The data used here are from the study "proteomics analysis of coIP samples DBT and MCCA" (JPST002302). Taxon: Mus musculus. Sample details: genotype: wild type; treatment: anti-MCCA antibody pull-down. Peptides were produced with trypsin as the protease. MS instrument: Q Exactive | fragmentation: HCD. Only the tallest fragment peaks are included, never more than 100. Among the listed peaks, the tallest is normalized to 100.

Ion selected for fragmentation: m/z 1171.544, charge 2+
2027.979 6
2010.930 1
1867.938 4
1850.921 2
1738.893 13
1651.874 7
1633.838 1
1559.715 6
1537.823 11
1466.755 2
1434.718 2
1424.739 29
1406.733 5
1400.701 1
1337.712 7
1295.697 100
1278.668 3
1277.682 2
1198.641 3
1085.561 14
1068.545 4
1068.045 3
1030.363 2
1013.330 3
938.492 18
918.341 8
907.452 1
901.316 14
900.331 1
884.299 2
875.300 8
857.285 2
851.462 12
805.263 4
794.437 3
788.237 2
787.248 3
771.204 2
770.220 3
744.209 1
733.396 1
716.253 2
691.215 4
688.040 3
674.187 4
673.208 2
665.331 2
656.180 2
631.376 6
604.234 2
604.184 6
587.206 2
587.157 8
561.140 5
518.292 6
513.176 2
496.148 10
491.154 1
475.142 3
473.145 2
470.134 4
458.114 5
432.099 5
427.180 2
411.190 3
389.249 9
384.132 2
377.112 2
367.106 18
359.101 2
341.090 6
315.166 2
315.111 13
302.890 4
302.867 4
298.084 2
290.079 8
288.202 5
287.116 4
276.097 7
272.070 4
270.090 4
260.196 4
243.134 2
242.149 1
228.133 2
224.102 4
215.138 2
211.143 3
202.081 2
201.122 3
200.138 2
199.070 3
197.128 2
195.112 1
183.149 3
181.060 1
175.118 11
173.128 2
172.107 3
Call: [Delta:H(2)C(2)]-QC[Carbamidomethyl]C[Carbamidomethyl]ESNLEPLFSGYIETLR, 0.70
Measured neutral mass: 2341.073 Da
Peak annotations: y11 = 1295.697, y12 = 1424.739, y8 = 938.492, y9 = 1085.561, b7-NH3 = 901.316, y15 = 1738.893, b2 = 315.111, y7 = 851.462, y1 = 175.118, y13 = 1537.823, y3 = 389.249, b4-NH3 = 587.157, b7 = 918.341, int(C[Carbamidomethyl]E) = 290.079, y14 = 1651.874, y4 = 518.292, y5 = 631.376, b4 = 604.184, y17 = 2027.979, y12-H2O = 1406.733, b3-NH3 = 458.114, y2 = 288.202, b5-NH3 = 674.187, a2 = 287.116, int(C[Carbamidomethyl]E-H2O) = 272.070, b5 = 691.215, y16 = 1867.938, b6 = 805.263, int(PL) = 211.143, b6-H2O = 787.248, b3 = 475.142, y6 = 794.437, y11-NH3 = 1278.668, y10 = 1198.641, int(PL-CO) = 183.149, int(C[Carbamidomethyl]ES) = 377.112, int(NL) = 228.133, y11-H2O = 1277.682, int(C[Carbamidomethyl]ES-H2O) = 359.101, b6-NH3 = 788.237, int(TL) = 215.138, b2-NH3 = 298.084, int(SNL) = 315.166, int(SN) = 202.081, y16-NH3 = 1850.921, b8-NH3 = 1030.363, int(NL-CO) = 200.138, int(LE) = 243.134, b5-H2O = 673.208, int(PLFSGY) = 665.331, int(TL-H2O) = 197.128, y17-NH3 = 2010.930, int(C[Carbamidomethyl]ESN) = 491.154, b7-H2O = 900.331